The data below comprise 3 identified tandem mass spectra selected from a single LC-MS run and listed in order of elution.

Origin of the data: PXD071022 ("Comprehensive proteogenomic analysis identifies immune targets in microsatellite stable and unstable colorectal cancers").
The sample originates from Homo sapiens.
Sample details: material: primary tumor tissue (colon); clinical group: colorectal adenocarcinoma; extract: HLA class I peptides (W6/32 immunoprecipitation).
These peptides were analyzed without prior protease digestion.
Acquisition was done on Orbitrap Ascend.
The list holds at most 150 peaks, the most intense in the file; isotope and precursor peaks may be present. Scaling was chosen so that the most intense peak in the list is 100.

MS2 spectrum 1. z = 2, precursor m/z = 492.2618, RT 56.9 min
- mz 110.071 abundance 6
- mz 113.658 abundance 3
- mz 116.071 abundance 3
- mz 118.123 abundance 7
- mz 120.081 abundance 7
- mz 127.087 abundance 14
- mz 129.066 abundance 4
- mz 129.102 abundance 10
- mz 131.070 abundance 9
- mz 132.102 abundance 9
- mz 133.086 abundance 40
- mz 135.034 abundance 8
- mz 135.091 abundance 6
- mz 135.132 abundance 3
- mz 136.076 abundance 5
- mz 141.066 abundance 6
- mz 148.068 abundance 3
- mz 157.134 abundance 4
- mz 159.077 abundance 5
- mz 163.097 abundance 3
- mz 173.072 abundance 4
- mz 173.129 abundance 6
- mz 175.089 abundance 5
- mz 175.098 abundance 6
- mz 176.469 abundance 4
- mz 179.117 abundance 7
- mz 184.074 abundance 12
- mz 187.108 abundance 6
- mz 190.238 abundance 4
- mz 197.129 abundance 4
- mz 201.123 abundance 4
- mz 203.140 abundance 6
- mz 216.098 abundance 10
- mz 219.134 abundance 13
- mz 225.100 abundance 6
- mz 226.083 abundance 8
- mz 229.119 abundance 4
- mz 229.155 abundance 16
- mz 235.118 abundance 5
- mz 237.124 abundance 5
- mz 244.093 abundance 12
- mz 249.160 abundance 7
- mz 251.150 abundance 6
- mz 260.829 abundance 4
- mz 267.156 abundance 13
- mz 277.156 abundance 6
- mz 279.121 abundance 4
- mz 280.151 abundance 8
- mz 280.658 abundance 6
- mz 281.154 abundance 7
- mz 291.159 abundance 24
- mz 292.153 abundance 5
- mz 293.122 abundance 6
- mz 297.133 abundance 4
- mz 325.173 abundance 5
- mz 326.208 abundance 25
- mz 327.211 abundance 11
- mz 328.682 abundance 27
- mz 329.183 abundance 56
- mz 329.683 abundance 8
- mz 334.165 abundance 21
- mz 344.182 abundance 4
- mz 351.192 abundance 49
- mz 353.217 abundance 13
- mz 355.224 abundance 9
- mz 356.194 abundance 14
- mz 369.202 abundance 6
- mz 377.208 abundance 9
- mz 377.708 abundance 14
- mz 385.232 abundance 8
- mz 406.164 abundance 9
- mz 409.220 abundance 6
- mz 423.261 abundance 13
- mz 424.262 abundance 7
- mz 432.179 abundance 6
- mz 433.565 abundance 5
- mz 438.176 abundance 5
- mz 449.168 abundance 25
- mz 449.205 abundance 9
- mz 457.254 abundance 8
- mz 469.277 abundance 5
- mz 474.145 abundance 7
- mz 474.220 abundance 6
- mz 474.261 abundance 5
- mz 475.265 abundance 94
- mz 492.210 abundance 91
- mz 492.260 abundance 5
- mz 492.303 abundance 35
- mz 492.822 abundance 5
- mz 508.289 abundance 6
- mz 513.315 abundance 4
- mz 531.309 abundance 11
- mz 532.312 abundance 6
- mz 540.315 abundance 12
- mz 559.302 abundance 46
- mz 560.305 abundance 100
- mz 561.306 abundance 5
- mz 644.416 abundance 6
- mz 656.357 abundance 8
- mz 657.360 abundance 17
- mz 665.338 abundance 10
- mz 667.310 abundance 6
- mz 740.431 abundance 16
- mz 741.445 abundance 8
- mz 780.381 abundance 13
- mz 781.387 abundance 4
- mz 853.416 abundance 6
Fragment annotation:
132.102 → y1 +L
219.134 → y2 +S
356.194 → y3 +H
469.277 → y4 +I
540.315 → y5 +A
740.431 → y7 +TV
244.093 → b2 +NE
201.123 → y2-H2O
226.083 → b2-H2O
216.098 → a2
492.260 → precursor^2
110.071 → Imm-H
Candidates, best first:
  NETVAIHSL, probability 0.90

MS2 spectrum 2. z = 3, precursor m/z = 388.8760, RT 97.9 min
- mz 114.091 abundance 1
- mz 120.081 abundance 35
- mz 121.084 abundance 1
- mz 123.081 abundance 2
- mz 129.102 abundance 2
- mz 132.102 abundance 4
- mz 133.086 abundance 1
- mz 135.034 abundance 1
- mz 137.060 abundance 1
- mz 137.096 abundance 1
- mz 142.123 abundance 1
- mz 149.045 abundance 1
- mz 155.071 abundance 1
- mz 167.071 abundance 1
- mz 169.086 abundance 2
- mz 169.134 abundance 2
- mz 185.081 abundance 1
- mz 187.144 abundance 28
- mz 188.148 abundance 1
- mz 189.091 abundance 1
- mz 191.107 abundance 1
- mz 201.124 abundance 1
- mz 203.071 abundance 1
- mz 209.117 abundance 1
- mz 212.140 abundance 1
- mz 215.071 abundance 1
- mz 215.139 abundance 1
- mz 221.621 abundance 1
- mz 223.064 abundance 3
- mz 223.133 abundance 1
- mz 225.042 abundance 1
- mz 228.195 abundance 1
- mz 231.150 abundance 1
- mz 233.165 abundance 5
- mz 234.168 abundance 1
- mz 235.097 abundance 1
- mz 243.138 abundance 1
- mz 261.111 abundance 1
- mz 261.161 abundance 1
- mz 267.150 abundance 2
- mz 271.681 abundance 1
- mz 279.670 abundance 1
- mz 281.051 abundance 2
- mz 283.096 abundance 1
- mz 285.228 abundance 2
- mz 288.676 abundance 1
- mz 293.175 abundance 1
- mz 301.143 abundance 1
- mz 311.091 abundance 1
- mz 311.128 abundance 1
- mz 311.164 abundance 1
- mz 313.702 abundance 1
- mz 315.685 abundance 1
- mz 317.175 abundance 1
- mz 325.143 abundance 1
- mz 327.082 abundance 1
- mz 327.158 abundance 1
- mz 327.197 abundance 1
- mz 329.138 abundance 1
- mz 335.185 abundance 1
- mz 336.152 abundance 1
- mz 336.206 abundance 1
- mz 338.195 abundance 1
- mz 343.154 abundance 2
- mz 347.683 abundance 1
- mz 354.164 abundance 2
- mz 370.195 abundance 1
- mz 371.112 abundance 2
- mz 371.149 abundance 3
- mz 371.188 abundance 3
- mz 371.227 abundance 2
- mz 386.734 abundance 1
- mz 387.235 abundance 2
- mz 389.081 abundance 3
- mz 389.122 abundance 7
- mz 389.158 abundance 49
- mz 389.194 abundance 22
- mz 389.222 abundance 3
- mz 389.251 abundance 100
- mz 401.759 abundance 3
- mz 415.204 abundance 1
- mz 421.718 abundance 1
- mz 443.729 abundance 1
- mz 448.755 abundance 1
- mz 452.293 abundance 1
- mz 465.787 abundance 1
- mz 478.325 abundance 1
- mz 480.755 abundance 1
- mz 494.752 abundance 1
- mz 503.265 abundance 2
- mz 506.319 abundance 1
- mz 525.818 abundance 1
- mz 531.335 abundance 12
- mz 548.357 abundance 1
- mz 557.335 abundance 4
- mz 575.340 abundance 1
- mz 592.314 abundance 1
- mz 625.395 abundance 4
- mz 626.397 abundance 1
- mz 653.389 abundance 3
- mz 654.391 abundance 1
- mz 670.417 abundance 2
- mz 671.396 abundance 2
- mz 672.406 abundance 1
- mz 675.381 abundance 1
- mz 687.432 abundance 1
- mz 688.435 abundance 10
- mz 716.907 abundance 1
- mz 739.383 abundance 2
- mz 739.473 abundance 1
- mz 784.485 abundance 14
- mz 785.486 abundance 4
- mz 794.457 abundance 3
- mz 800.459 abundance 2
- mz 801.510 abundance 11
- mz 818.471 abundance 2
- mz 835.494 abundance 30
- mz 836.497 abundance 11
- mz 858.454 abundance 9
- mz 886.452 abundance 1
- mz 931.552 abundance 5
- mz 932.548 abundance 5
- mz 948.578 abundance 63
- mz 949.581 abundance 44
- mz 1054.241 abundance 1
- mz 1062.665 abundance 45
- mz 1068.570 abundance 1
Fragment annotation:
132.102 → y1 +L
592.314 → b5
739.383 → b6 +F
370.195 → b6^2
886.452 → b7 +F
443.729 → b7^2
114.091 → y1-H2O
261.161 → y2-H2O
212.140 → b2-H2O
675.381 → b6-CH4SO
858.454 → a7
120.081 → Imm-F
121.084 → Imm-F isotope
Candidates, best first:
  KTKSM(ox)FFFL, probability 0.85

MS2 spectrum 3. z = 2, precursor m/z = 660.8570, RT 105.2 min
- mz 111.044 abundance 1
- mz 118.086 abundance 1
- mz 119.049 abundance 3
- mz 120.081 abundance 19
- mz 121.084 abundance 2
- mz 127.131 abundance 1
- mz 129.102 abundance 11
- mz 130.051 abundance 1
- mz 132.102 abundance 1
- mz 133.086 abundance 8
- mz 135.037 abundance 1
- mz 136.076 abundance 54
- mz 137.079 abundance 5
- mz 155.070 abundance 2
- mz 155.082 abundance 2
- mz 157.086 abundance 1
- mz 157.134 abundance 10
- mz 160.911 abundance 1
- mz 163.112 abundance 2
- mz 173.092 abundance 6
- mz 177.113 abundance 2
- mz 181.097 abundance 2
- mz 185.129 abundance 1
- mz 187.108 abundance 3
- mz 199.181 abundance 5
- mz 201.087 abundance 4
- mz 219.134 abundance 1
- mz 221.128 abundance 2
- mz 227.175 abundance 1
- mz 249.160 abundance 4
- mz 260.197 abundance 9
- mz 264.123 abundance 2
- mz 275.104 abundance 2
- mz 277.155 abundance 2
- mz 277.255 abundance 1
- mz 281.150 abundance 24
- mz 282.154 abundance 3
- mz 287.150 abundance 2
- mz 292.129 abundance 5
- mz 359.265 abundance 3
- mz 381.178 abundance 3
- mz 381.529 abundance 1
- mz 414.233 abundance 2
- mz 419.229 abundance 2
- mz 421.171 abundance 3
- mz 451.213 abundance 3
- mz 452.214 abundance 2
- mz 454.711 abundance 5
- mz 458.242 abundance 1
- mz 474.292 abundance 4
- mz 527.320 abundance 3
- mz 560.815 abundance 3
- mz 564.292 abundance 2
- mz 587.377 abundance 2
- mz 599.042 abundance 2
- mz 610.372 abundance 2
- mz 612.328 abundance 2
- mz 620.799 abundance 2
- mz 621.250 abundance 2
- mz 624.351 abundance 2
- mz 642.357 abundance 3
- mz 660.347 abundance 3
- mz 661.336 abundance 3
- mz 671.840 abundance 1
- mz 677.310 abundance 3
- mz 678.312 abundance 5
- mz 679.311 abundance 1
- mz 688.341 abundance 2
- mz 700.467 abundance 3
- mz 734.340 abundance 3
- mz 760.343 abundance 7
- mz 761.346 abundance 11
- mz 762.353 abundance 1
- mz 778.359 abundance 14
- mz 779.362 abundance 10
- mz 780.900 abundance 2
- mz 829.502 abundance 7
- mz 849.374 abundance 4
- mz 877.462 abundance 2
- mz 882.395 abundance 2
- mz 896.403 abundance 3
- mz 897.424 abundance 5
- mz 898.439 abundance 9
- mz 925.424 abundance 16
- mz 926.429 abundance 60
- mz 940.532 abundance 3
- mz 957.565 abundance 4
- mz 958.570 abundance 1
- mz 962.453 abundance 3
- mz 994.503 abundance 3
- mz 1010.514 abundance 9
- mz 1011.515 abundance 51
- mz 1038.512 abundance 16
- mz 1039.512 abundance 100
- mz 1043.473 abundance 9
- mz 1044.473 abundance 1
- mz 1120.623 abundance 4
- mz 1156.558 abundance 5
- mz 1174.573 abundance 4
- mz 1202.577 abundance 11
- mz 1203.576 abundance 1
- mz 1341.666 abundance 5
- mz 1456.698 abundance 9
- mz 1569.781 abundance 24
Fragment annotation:
132.102 → y1 +L
260.197 → y2 +K
359.265 → y3 +V
474.292 → y4 +D
587.377 → y5 +L
700.467 → y6 +L
829.502 → y7 +E
957.565 → y8 +Q
1120.623 → y9 +Y
560.815 → y9^2
201.087 → b2 +AE
621.250 → b5 +YQE
734.340 → b6 +L
962.453 → b8 +LD
940.532 → y8-NH3
173.092 → a2
136.076 → Imm-Y
137.079 → Imm-Y isotope
958.570 → y8 isotope
Candidates, best first:
  AEYQELLDVKL, probability 0.99